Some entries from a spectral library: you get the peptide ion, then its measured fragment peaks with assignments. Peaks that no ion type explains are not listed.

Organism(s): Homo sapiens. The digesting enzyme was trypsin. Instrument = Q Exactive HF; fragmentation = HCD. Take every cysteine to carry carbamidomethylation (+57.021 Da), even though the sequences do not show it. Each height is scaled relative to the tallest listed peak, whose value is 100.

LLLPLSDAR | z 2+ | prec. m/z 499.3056
picco 183.150 int. 11 [LP-CO internal]
picco 199.181 int. 98 [a2]
picco 201.124 int. 7 [LS internal]
picco 211.145 int. 9 [LP internal]
picco 227.175 int. 92 [b2]
picco 246.156 int. 70 [y2]
picco 329.679 int. 34 [y6²⁺]
picco 386.223 int. 6 [y7²⁺]
picco 413.204 int. 5 [PLSD internal]
picco 448.217 int. 21 [y4]
picco 561.300 int. 23 [y5]
picco 641.325 int. 5 [y6-NH3]
picco 658.353 int. 100 [y6]
picco 771.438 int. 29 [y7]
ID confidence: 99%

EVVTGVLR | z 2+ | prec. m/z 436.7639
picco 102.056 int. 9 [a1]
picco 158.093 int. 9 [y1-NH3]
picco 175.119 int. 70 [y1]
picco 201.124 int. 100 [a2]
picco 211.108 int. 10 [b2-H2O]
picco 229.119 int. 21 [b2]
picco 271.176 int. 12 [y2-NH3]
picco 288.204 int. 9 [y2]
picco 310.176 int. 7 [b3-H2O]
picco 387.271 int. 7 [y3]
picco 444.293 int. 75 [y4]
picco 545.341 int. 87 [y5]
picco 644.410 int. 58 [y6]
ID confidence: 99%